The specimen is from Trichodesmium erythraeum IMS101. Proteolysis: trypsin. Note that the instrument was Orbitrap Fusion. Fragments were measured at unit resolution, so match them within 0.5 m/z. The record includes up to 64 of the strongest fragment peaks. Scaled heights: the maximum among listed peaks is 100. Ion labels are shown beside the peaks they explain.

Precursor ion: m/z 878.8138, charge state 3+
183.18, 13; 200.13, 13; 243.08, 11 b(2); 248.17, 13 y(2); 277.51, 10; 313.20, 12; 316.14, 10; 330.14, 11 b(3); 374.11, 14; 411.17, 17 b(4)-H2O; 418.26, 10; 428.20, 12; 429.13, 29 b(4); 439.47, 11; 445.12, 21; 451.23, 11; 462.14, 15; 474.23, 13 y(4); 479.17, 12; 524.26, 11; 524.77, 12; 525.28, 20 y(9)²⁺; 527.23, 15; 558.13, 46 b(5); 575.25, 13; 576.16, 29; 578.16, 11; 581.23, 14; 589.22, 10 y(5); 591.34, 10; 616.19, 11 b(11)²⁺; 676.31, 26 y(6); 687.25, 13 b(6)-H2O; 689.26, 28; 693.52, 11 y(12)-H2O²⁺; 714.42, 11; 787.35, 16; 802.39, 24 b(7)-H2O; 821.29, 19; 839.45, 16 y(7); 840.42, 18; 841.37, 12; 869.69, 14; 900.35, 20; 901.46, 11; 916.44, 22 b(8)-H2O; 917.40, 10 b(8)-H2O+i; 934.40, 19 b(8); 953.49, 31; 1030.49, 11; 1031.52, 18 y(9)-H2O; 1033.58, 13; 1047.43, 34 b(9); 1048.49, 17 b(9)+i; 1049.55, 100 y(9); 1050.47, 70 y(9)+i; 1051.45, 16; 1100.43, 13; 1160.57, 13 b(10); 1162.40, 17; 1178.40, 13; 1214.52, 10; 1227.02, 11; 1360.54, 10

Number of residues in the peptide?
Number of residues: 23.

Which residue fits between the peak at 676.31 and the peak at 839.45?
The step is 163.14; tyrosine (Y) has residue mass 163.06 and matches it.

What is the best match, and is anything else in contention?
LESVEFDNILAQLLPLYSDLLTK, almost certain

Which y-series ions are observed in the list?
y2, y4, y5, y6, y7 and y9.

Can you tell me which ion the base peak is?
It is y(9) at m/z 1049.55: the last 9 residues (PLYSDLLTK), charge 1+.